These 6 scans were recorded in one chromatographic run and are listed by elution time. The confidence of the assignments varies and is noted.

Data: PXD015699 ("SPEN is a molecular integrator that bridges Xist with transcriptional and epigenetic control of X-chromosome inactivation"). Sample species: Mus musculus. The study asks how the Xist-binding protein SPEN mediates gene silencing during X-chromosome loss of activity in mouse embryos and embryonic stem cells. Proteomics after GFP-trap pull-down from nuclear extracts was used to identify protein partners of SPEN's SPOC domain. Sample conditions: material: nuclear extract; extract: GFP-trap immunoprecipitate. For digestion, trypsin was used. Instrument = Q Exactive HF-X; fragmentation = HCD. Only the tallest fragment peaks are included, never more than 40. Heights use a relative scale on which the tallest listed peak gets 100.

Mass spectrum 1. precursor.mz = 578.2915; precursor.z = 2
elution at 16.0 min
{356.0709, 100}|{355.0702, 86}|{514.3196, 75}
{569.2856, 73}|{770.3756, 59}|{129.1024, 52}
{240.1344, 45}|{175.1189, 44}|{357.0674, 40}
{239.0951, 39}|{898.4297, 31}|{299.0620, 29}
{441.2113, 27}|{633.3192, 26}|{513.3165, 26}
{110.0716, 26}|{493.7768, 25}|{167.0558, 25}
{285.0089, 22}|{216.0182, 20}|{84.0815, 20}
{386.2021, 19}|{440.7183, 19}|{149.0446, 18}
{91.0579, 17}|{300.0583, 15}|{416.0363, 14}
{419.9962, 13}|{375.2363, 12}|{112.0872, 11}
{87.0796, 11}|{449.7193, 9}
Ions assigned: y1 +R (175.1189); y3 +SL (375.2363); y5 +EE (633.3192); y6 +H (770.3756); y7 +Q (898.4297); y7^2+ (449.7193); b3 +EKQ (386.2021); y7-18^2+ (440.7183); y7-17^2+ (441.2113); b2-18 (240.1344); parent-18^2+ (569.2856); immonium K-17 (84.0815); immonium H (110.0716); immonium R-17 (112.0872)
Rank 1: EKQHEESLR 0.99
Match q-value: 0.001 | Source protein: Uveal autoantigen with coiled-coil domains and ankyrin repeats (Uaca, Q8CGB3)

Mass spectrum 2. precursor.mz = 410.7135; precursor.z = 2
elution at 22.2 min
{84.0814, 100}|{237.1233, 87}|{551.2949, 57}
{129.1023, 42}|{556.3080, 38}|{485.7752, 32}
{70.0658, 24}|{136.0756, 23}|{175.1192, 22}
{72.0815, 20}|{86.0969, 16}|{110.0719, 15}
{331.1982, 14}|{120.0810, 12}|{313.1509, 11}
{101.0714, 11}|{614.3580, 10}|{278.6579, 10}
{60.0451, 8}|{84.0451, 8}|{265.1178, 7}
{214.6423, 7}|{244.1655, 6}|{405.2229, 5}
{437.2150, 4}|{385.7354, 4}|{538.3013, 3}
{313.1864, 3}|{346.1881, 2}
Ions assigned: y2 +PK (244.1655); y3 +S (331.1982); y5 +PQ (556.3080); y5^2+ (278.6579); b2 +TY (265.1178); y1-18 (129.1023); y3-18 (313.1864); y5-18 (538.3013); a2 (237.1233); internal-PQS (313.1509); immonium S (60.0451); immonium P (70.0658); immonium Q-17 (84.0451); immonium K-17 (84.0814); immonium Q (101.0714); immonium Y (136.0756)
Rank 1: TYPQSPK 0.75

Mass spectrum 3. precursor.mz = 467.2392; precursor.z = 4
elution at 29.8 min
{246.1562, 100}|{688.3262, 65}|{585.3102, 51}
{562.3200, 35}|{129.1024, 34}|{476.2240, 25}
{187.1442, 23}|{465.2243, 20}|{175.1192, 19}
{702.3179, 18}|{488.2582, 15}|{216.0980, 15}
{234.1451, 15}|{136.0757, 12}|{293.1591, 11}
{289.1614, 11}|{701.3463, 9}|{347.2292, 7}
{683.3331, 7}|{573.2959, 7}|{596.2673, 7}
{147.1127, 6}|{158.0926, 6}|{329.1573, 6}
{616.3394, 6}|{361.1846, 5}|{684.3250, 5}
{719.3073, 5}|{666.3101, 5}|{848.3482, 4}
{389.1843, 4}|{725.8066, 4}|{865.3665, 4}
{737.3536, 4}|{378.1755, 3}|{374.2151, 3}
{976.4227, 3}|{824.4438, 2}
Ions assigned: y1 +K (147.1127); y2 +S (234.1451); y3 +L (347.2292); y5 +TN (562.3200); b3 +KEM (389.1843); b6 +TND (719.3073); b7 +E (848.3482); b10^2+ +KNT (596.2673); y1-18 (129.1024); a3 (361.1846)
Rank 1: KEMTNDEKNTITNLSK 0.99
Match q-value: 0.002 | Source protein: DNA topoisomerase 1 (Top1, Q04750)

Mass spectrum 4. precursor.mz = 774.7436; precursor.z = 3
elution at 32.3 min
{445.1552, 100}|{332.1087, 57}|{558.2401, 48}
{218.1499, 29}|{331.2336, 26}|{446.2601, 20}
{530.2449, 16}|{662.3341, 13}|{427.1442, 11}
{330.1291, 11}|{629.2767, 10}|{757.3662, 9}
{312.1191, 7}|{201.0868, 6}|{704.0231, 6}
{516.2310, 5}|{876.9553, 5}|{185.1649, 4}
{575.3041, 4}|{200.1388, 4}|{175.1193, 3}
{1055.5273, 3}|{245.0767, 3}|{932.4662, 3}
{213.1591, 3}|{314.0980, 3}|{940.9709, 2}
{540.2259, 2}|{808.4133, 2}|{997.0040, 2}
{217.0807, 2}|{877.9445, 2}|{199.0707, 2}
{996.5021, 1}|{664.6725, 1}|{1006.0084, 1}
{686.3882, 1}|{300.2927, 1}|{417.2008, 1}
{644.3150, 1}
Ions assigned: y1 +R (175.1193); y11^2+ (686.3882); y13^2+ +ED (808.4133); y14^2+ +H (876.9553); y15^2+ +Q (940.9709); y17^2+ +TQ (1055.5273); y17^3+ (704.0231); b2 +VL (213.1591); b17^2+ (996.5021); y15-17^2+ (932.4662); a2 (185.1649); b17^2+ 13C (997.0040)
Rank 1: VLTQQHEDAKELKENLDRR 0.90
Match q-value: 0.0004 | Source protein: Protein Shroom2 (Shroom2, A2ALU4)

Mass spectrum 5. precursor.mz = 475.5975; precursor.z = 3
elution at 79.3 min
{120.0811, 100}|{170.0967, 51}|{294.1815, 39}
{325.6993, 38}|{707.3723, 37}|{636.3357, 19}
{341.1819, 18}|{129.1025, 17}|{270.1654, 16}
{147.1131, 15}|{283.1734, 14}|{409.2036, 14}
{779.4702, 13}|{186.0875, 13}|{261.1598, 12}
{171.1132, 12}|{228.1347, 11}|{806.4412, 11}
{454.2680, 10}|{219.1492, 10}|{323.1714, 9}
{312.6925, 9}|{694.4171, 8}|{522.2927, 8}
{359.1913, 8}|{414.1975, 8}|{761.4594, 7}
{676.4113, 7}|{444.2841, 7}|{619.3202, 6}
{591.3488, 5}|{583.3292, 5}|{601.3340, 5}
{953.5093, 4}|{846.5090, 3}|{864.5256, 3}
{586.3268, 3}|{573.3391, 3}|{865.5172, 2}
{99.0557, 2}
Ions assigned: y1 +K (147.1131); y2 +F (294.1815); y4 +LD (522.2927); y5 +N (636.3357); y6 +A (707.3723); y7 +V (806.4412); y8 +F (953.5093); b2 +LG (171.1132); b4 +ST (359.1913); y1-18 (129.1025); b4-18 (341.1819); b5-18 (454.2680); b6-18 (601.3340); internal-AN (186.0875); internal-NL (228.1347); internal-IF (261.1598); internal-ANLD (414.1975); immonium F (120.0811)
Rank 1: LGSTIFVANLDFK 0.99
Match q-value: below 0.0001 | Source protein: Myelin expression factor 2 (Myef2, Q8C854)

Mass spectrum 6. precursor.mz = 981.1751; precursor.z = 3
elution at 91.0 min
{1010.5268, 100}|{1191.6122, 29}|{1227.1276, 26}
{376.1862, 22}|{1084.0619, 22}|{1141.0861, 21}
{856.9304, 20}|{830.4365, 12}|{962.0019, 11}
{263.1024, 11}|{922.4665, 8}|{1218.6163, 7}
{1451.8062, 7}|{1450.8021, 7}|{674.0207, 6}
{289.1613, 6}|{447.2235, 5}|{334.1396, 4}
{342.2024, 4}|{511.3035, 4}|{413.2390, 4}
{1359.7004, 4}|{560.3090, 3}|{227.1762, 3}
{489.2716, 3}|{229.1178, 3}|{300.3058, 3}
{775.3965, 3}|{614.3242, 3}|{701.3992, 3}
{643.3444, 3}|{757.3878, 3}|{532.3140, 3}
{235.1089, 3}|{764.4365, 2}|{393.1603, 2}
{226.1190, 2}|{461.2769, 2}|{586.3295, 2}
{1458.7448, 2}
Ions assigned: y2 +NR (289.1613); y6 (701.3992); y7 +E (830.4365); y16^2+ (856.9304); y18^2+ +PL (962.0019); y19^2+ +P (1010.5268); y20^2+ +F (1084.0619); y21^2+ +N (1141.0861); y22^2+ +T (1191.6122); y23^2+ +A (1227.1276); b2 +FD (263.1024); b3 +L (376.1862); b4 +L (489.2716); b5 +A (560.3090); b7 +TN (775.3965); b8 +F (922.4665); y23-17^2+ (1218.6163); b6-18 (643.3444); b7-18 (757.3878); a2 (235.1089); a4 (461.2769); a5 (532.3140); internal-LL (227.1762); internal-DL (229.1178); internal-DLL (342.2024); internal-DLLA (413.2390)
Rank 1: FDLLATNFPPLPGSSSRVPDELGLENR 0.90
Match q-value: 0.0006 | Source protein: La-related protein 4 (Larp4, Q8BWW4)